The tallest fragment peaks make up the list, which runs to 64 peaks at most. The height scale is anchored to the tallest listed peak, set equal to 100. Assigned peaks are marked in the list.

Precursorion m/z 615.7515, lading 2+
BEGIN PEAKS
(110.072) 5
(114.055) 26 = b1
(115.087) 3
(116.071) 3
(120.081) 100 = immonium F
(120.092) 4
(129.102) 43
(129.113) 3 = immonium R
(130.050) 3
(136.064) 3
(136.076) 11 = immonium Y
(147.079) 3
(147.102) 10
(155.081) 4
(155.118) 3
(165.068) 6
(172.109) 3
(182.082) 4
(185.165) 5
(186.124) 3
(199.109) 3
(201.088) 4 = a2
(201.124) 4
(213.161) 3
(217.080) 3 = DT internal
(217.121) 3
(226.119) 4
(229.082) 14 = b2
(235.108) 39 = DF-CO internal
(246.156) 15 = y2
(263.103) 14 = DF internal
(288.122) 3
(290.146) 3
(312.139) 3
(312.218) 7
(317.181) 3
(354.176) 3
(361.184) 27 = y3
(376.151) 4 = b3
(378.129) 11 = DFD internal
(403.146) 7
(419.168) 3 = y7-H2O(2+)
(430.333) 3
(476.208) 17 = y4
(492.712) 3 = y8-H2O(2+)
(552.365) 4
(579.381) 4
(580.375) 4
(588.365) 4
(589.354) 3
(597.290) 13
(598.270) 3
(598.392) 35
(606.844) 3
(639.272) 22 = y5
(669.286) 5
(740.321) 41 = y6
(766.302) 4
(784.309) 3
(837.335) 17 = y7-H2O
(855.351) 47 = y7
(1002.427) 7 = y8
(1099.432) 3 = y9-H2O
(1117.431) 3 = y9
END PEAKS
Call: [Acetyl]-ADFDTYDDRA
Estimated confidence: high
Also possible: none
Molecular formula: C52H71N13O22
Precursor mass error: +3.9 ppm
Explained intensity: 65%
Bond coverage: 8 of 9
Order not fixed by the main ion series: R9-A10

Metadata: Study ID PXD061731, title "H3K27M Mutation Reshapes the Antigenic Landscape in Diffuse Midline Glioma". Species: Homo sapiens. Recorded for this sample: strain: BT245; material: cells; genotype: H3K27M knockout (mutant H3F3A allele disrupted); health: diffuse midline glioma, H3K27-altered; treatment: untreated; medium: tumour stem medium; extract: HLA class I immunoprecipitation (W6/32). Prep note: protease digestion skipped. The mass spectrometer used was Orbitrap Exploris 480, with HCD as the fragmentation method.